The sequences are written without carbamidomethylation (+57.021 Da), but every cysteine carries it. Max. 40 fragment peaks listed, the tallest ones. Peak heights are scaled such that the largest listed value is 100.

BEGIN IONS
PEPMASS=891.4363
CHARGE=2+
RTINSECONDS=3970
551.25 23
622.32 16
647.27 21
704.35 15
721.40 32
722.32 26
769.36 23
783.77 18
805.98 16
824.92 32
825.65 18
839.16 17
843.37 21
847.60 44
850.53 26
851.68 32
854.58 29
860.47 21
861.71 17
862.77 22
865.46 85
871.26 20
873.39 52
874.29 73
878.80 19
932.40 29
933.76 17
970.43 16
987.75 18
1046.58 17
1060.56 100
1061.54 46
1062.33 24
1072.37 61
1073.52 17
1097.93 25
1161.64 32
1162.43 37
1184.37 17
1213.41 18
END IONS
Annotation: 551.25 is y5, 721.40 is y7, 850.53 is y8, 1060.56 is y10, 1161.64 is y11, 722.32 is b7, 932.40 is b9, 704.35 is b7-H2O or y7-NH3
Proposed peptides:
- DTSM(ox)GLTPLEGLAM(ox)GTR | high, 90%
Mods: oxidation on M4 and oxidation on M14
Formula: C72H124N20O28S2
Error: +13.7 ppm
Matched intensity: 24%
Bond coverage: 5 of 16
Neutral mass: 1780.858 Da
Residues the ladder does not order: D1-L6, P8-L9, G11-L12, A13-R17

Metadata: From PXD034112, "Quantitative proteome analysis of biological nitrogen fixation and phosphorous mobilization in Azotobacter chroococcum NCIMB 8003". Conditions of this sample: organism: Azotobacter chroococcum; strain: NCIMB 8003; material: cells. The proteins underwent trypsin digestion. Spectra were acquired by CID fragmentation; the instrument was Orbitrap Fusion. Low-resolution MS/MS; allow 0.5 m/z on fragment masses.